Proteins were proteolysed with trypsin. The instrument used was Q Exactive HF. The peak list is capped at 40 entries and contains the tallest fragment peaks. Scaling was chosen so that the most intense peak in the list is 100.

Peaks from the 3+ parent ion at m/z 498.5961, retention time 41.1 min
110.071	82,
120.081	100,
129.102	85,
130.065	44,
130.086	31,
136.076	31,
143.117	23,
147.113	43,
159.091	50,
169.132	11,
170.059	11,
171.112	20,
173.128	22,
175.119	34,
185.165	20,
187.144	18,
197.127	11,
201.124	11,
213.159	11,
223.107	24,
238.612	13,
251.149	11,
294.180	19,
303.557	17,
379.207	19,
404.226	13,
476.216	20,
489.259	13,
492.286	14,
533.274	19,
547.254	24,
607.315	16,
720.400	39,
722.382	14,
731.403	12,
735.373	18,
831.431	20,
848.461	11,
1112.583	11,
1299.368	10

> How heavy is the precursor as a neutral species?
1492.766 Da, which is the difference m/z − 1.00728 multiplied by 3.

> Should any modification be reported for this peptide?
Yes, the following: oxidation on M4.

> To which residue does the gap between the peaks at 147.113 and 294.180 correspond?
Between the peaks lies a gap of 147.067, matching phenylalanine (F), for which the residue mass is 147.068.

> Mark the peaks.
120.08: immonium F; 129.10: y1-H2O; 130.09: y1-NH3; 147.11: y1; 173.13: a2; 201.12: b2; 294.18: y2; 404.23: y3-H2O; 476.22: b4; 533.27: y4-NH3; 547.25: b5; 720.40: y6; 831.43: y7-NH3; 848.46: y7

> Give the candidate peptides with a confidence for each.
LSQM(ox)AVQGLQQFK, 0.99

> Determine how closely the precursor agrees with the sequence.
That is an error of -2.9 ppm, since the calculated m/z is 498.5975.